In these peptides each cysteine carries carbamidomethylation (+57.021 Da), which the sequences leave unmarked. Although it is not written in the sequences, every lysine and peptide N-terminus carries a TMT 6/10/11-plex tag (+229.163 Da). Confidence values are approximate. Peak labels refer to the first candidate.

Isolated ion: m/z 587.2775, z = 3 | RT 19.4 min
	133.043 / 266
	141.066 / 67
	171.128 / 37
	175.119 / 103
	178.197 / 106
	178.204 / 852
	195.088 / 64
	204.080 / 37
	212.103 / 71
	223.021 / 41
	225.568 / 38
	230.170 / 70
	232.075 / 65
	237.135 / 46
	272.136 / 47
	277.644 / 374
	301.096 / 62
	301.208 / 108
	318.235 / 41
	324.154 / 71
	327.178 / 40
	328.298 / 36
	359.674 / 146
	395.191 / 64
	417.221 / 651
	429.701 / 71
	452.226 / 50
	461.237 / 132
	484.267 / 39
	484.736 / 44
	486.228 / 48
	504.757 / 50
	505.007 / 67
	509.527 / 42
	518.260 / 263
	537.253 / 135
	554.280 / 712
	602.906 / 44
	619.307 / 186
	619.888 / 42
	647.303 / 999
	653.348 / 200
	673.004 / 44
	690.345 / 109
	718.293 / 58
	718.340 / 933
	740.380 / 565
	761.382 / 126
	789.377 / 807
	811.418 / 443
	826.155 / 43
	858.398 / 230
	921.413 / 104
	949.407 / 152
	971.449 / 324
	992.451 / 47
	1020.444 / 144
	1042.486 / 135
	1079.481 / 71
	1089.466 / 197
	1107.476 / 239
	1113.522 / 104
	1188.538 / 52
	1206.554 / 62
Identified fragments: 175.119 is y1 | 417.221 is y4 | 554.280 is y5 | 277.644 is y5++ | 653.348 is y6 | 327.178 is y6++ | 740.380 is y7 | 811.418 is y8 | 971.449 is y9 | 486.228 is y9++ | 1042.486 is y10 | 1113.522 is y11 | 301.208 is b1 | 461.237 is b2 | 518.260 is b3 | 647.303 is b4 | 718.340 is b5 | 789.377 is b6 | 949.407 is b7 | 1020.444 is b8 | 1107.476 is b9 | 1206.554 is b10 | 272.136 is y2-NH3 | 537.253 is y5-NH3 | 1089.466 is b9-H2O | 1188.538 is b10-H2O | 619.307 is a4 | 690.345 is a5 | 761.382 is a6 | 921.413 is a7 | 992.451 is a8 | 1079.481 is a9 | 195.088 is internal-HG | 204.080 is internal-AC-CO | 232.075 is internal-AC | 237.135 is internal-VH | 133.043 is imm C(cam) | 230.170 is intact tag
Best hit: ACGEAACASVHGANR
Estimated confidence: 99%
Also possible: none in contention
Modifications: only the fixed ones
Error: +0.8 ppm
Backbone bonds with an ion: 12 of 14
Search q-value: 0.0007
Protein match: Succinate dehydrogenase [ubiquinone] flavoprotein subunit, mitochondrial (Sdha, Q8K2B3)
Protein positions: 437-451
Taxon: Mus musculus
Measured neutral mass: 1758.811 Da
Specificity: one end was not made by the enzyme
Order not shown by the fragments: G12-N14

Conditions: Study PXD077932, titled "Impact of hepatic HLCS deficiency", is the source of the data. In terms of species, the sample is from Mus musculus. Sample conditions: run type: fraction series; material: liver; genotype: Hlcs floxed; time: 24 h fasted; tmt mix: eGFP-injected control and iCre-injected Hlcs liver knockout; fraction: 7. The proteins were cleaved with trypsin. The measurements used Orbitrap Fusion Lumos as the mass spectrometer and HCD for fragmentation.